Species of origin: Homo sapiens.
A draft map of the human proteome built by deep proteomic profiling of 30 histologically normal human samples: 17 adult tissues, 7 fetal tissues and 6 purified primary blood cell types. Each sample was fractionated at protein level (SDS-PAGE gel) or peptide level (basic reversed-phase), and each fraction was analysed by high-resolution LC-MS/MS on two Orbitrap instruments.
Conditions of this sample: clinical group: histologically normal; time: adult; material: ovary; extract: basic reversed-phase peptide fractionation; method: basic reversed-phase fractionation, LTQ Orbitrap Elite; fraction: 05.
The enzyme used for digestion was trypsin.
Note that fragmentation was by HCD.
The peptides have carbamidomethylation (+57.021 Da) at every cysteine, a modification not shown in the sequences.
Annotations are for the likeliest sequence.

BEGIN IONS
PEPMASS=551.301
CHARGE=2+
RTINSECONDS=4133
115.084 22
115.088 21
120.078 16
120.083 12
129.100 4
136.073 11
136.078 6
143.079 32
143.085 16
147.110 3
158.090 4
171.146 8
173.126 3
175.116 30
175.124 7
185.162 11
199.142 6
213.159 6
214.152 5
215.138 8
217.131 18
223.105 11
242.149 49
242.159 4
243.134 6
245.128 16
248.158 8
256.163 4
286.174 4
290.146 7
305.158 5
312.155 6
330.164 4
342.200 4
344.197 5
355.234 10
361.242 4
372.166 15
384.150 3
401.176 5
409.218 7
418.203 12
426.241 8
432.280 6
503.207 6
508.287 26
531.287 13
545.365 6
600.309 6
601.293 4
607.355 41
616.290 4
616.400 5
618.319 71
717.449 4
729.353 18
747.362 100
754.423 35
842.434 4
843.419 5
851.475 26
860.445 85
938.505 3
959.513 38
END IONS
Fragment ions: y1 +R = 175.116, y2 +D = 290.146, y3 +Q = 418.203, y4 +L = 531.287, y5 +S = 618.319, y6 +E = 747.362, y7 +I = 860.445, y8 +V = 959.513, b1 +(+43.01)-V = 143.079, b2 +V = 242.149, b3 +I = 355.234, y1-NH3 = 158.090, y3-NH3 = 401.176, y5-H2O = 600.309, y5-NH3 = 601.293, y6-H2O = 729.353, y7-H2O = 842.434, y7-NH3 = 843.419, a1 = 115.088, a2 = 214.152, VI internal = 213.159, IE-CO internal = 215.138, IE internal = 243.134, IES-H2O internal = 312.155, IES internal = 330.164, VIE internal = 342.200
What it could be:
* (+43.01)-VVIESLQDR (confidence 99%)
Matched intensity: 58% | Protein match: Collagen alpha-1(XIV) chain (COL14A1, Q05707) | Position in protein: 950-958 | Measured neutral mass: 1100.587 Da | Order not shown by the fragments: none